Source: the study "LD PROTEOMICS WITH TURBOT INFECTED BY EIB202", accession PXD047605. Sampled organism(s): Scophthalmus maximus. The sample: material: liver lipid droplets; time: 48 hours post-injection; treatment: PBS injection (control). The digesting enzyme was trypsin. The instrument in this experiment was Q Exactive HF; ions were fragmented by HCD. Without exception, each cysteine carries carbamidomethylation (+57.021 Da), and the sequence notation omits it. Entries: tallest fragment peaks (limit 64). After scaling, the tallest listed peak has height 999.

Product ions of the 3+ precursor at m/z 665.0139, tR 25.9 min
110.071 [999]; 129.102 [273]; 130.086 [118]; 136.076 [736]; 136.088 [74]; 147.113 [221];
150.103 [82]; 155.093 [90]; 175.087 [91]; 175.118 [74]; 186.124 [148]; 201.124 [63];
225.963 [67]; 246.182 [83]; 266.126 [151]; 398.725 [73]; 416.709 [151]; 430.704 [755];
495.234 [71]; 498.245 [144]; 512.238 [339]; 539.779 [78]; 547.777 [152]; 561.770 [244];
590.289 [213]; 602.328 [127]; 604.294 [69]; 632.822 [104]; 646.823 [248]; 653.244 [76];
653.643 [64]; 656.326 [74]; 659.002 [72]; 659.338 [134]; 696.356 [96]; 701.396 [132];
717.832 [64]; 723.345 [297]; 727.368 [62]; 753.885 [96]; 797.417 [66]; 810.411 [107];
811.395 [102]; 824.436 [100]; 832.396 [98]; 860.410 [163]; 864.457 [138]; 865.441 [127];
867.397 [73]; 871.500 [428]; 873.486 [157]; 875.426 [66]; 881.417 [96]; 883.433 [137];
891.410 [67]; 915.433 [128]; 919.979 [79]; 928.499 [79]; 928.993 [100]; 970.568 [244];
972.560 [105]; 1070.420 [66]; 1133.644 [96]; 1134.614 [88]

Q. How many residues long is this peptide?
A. 17 amino acid residues.

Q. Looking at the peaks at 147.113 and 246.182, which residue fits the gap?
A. For a gap of 99.069, the match is valine (V), with residue mass 99.068.

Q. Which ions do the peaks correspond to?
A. 147.113 y1 | 246.182 y2 | 602.328 y5 | 701.396 y6 | 871.500 y8 | 970.568 y9 | 1133.644 y10 | 864.457 y15++ | 928.499 y16++ | 266.126 b2 | 495.234 b4 | 723.345 b6 | 860.410 b7 | 430.704 b7++ | 512.238 b8++ | 561.770 b9++ | 590.289 b10++ | 646.823 b11++ | 696.356 b12++ | 810.411 b14++ | 129.102 y1-H2O | 130.086 y1-NH3 | 919.979 y16-NH3++ | 175.087 b3-H2O++ | 865.441 b15-H2O++ | 915.433 b16-NH3++ | 659.002 precursor-H2O+++ | 659.338 precursor-NH3+++ | 110.071 immonium H | 136.076 immonium Y | 928.993 y16++ isotope

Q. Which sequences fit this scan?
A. HQTQIDHYVGLVNNQVK, probability 99%

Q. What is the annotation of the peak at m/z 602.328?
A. The annotation at m/z 602.328 is y5, which stands for the last 5 residues (NNQVK), charge 1+.

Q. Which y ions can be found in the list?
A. y1, y2, y5, y6, y8, y9, y10, y15 and y16.

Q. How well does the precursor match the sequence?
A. Calculation gives m/z 665.0132, hence an error of +1.1 ppm.